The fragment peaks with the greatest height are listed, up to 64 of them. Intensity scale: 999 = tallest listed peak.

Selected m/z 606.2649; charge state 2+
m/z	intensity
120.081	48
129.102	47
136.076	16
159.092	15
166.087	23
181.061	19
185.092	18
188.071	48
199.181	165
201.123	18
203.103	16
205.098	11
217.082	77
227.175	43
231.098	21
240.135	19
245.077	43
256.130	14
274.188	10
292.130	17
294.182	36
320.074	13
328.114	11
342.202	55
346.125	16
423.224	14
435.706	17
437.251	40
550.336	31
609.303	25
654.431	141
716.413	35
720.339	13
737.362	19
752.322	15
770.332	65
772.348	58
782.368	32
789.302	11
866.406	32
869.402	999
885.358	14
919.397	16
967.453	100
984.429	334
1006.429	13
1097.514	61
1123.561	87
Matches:
  DETEQWEKF, 0.99
Modified residues: none
Formula: C54H74N12O20
Calculated monoisotopic mass: 1210.5142 Da
Error: +0.8 ppm
Share of listed intensity explained: 16%
Bonds covered: 7 of 8
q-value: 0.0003
Source protein: Complement C3 (C3, P01024)
Residues: 1029-1037
Species: Homo sapiens
Measured neutral mass: 1210.515 Da
Matched peaks: 967.453: y7; 217.082: a2; 120.081: imm F; 245.077: b2; 294.182: y2; 866.406: y6; 609.303: y4; 166.087: y1; 737.362: y5; 346.125: b3; 159.092: imm W; 423.224: y3; 720.339: y5-NH3; 328.114: b3-H2O; 789.302: b6

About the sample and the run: The sample is from Homo sapiens. The experiment did not involve protease digestion of the sample. Source instrument: Orbitrap Ascend.